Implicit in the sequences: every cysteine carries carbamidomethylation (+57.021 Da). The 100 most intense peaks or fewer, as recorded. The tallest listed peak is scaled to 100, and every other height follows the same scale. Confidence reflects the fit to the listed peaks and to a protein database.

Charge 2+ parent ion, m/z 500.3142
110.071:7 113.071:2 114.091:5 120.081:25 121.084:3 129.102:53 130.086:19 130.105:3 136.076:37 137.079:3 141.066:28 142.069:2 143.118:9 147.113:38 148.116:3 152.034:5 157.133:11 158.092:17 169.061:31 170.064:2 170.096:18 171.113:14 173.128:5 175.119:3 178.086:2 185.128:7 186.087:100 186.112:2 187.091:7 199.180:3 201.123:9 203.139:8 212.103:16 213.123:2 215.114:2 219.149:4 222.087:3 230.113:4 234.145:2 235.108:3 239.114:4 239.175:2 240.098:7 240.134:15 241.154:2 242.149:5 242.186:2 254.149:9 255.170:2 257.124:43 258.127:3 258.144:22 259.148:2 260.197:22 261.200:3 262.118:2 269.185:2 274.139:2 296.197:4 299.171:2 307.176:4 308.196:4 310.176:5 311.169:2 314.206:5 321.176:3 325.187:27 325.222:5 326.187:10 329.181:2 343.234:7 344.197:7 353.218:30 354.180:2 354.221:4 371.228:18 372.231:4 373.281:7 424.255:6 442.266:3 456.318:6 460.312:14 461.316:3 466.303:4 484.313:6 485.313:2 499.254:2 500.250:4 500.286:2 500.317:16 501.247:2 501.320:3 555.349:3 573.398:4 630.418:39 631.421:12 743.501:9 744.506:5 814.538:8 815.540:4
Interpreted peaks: 147.113 (y1); 260.197 (y2); 373.281 (y3); 460.312 (y4); 573.398 (y5); 630.418 (y6); 743.501 (y7); 814.538 (y8); 186.087 (b2); 257.124 (b3); 129.102 (y1-H2O); 130.086 (y1-NH3); 242.186 (y2-H2O); 169.061 (b2-NH3); 239.114 (b3-H2O); 240.098 (b3-NH3); 158.092 (a2); 240.134 (internal-GIS-H2O); 242.149 (internal-AIG); 258.144 (internal-GIS); 296.197 (internal-ISL-H2O); 299.171 (internal-NAI); 314.206 (internal-ISL); 371.228 (internal-IGIS); 130.105 (y1-H2O isotope); 148.116 (y1 isotope); 170.064 (b2-NH3 isotope); 187.091 (b2 isotope); 258.127 (b3 isotope); 259.148 (internal-GIS isotope); 261.200 (y2 isotope); 372.231 (internal-IGIS isotope); 461.316 (y4 isotope); 631.421 (y6 isotope); 744.506 (y7 isotope); 815.540 (y8 isotope)
Sequences that fit:
  ANAIGISLIK (99%)
PTMs: none | Mass error: +1.4 ppm | Bonds covered: 8 of 9 | From protein: Glycerol-3-phosphate dehydrogenase [NAD(+)] (GPD1, A0A3Q2HV72) | Residues: 111-120 | Species: Equus caballus

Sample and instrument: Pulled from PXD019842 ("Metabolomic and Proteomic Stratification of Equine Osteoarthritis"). Taxon: Equus caballus. Experimental condition: material: synovial fluid; extract: ProteoMiner depleted. The proteins had been digested by trypsin. Acquired on Q Exactive.